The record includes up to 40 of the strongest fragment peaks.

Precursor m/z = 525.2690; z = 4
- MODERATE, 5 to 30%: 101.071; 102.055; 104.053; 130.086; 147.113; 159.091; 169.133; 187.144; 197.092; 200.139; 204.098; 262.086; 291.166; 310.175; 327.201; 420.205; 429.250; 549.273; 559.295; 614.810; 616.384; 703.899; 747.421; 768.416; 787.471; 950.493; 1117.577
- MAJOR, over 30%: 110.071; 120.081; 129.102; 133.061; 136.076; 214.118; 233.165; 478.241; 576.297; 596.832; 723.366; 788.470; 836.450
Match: M[Oxidation]NIGMETLPHERLLHYK - probable, 85%
PTMs: oxidation on M1
Molecular formula: C92H148N26O26S2
Matched intensity: 30%
Cleavages seen: 6 of 16
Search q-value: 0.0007
Protein: Adhesion G protein-coupled receptor B3 (ADGRB3, O60242)
Location: 1328-1344
Species: Homo sapiens
Neutral mass: 2097.047 Da
Interpreted peaks: imm. E (102.06); imm. M (104.05); imm. H (110.07); y1-H2O (129.10); y1-NH3 (130.09); imm. Y (136.08); y1 (147.11); b2 (262.09); y2 (310.18); y9^2 (596.83); y11^2 (703.90); y12^2 (768.42)

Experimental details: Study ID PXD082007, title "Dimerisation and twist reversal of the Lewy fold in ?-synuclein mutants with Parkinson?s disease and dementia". Sample origin: Homo sapiens. Experimental condition: material: brain; extract: sarkosyl-insoluble fraction; clinical group: Parkinson's disease; method: label-free LC-MS/MS, Q Exactive Plus. Digestion was done with trypsin. Ion dissociation was performed by HCD.